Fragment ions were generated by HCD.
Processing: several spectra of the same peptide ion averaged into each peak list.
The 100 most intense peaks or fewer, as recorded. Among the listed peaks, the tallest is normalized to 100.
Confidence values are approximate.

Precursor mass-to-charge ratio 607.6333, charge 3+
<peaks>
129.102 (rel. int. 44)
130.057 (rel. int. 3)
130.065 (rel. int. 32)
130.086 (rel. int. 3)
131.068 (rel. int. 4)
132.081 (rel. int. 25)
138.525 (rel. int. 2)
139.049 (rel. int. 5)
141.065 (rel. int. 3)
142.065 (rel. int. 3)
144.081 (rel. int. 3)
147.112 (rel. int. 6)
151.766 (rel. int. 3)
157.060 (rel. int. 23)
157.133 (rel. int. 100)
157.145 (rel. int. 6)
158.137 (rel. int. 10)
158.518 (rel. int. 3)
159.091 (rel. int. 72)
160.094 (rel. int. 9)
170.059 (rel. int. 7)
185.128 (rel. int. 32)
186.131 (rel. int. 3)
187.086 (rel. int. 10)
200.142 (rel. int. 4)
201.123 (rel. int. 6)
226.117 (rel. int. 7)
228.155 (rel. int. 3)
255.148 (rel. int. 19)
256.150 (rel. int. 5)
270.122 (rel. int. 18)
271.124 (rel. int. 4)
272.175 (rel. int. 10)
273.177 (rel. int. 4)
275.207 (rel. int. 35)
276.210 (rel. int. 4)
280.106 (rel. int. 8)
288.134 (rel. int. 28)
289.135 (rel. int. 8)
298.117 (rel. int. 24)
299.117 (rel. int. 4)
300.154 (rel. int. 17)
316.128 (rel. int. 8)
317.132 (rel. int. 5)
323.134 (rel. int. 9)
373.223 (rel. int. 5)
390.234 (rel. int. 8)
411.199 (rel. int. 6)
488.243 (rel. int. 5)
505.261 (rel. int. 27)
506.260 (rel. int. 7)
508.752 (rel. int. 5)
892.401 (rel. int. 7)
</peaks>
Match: ALEWLADIW(+15.99)W(+15.99)DDKK
Confidence: very weak
Not ruled out: ALEW(+15.99)LADIWW(+15.99)DDKK (very weak); ALEW(+15.99)LADIW(+15.99)WDDKK (very weak)
The site of the modification is ambiguous.
Peak annotations, assuming the first: 129.10: y1-H2O; 130.09: y1-NH3; 147.11: y1; 157.13: a2; 158.14: a2 iso1; 159.09: Imm-W; 160.09: Imm-W iso1; 185.13: b2; 186.13: b2 iso1; 275.21: y2; 276.21: y2 iso1; 288.13: internal EW-CO; 289.14: internal EW-CO iso1; 298.12: internal EW-H2O; 299.12: internal EW-H2O iso1; 300.15: internal LAD; 316.13: internal EW; 390.23: y3; 505.26: y4; 506.26: y4 iso1